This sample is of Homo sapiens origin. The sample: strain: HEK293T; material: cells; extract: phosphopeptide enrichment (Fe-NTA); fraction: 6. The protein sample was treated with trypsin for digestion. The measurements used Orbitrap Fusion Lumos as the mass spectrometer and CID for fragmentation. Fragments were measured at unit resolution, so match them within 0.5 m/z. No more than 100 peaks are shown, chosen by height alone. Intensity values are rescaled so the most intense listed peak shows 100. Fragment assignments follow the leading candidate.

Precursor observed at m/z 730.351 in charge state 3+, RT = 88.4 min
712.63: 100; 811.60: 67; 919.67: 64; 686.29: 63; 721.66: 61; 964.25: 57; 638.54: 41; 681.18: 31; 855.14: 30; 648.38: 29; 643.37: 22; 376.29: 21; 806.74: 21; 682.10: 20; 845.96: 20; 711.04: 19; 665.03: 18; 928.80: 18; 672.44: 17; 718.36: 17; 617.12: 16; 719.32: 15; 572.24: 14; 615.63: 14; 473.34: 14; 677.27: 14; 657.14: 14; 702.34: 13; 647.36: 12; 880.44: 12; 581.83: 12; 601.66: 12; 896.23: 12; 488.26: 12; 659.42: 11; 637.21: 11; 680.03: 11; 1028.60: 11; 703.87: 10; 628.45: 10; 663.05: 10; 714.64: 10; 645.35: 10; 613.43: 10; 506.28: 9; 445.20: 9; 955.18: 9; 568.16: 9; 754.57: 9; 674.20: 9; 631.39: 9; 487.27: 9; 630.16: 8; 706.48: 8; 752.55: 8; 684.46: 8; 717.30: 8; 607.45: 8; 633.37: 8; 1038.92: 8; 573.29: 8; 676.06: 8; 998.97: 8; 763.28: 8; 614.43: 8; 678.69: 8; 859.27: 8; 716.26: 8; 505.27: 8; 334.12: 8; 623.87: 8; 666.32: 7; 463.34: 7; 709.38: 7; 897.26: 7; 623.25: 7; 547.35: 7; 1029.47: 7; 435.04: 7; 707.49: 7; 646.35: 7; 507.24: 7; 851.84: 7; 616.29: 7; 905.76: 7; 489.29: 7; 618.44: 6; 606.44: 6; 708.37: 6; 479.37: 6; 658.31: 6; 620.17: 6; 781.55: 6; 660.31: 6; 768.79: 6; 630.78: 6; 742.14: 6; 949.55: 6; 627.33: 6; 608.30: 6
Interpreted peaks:
- b13++, 811.60
- b15-H2O++, 919.67
- b16++, 964.25
- b10-H2O++, 638.54
- y6, 681.18
- b14++, 855.14
- b15++, 928.80
- b10++, 647.36
- y8, 896.23
- b2-NH3, 488.26
- b17++, 1028.60
- y5, 568.16
- b2-H2O, 487.27
- b2, 505.27
- y3, 334.12
- y8 iso1, 897.26
- b6, 949.55
Ranking:
1) (+229.16)-FQDLSEGSSISQLSFAED (80%)
Precursor neutral mass: 2188.031 Da